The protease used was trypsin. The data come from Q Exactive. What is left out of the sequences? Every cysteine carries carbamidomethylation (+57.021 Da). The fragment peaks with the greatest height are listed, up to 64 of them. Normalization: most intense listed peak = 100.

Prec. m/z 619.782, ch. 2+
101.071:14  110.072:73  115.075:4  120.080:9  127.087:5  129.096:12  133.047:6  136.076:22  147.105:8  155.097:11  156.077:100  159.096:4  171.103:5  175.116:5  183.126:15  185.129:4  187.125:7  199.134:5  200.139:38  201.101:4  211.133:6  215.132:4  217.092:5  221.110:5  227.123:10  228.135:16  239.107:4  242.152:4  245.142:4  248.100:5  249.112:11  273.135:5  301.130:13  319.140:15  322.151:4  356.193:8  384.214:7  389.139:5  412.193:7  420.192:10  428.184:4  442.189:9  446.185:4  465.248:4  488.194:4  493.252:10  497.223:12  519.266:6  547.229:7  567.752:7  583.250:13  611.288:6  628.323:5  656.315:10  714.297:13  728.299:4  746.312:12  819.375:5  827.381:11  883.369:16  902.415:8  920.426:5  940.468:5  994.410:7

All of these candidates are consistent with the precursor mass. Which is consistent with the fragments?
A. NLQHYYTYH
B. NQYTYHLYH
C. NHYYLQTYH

A

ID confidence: confident
Ions assigned: {"156.077": "y1", "110.072": "imm(H)", "200.139": "a2", "136.076": "imm(Y)", "883.369": "y6", "228.135": "b2", "319.140": "y2", "101.071": "imm(Q)", "583.250": "y4", "301.130": "y2-H2O", "746.312": "y5", "497.223": "y7-H2O++", "493.252": "b4", "656.315": "b5", "420.192": "y3", "442.189": "y6++", "356.193": "b3", "902.415": "b7-H2O", "994.410": "y7-NH3", "628.323": "a5", "819.375": "b6", "920.426": "b7", "728.299": "y5-H2O", "428.184": "YYT internal", "242.152": "LQ internal"}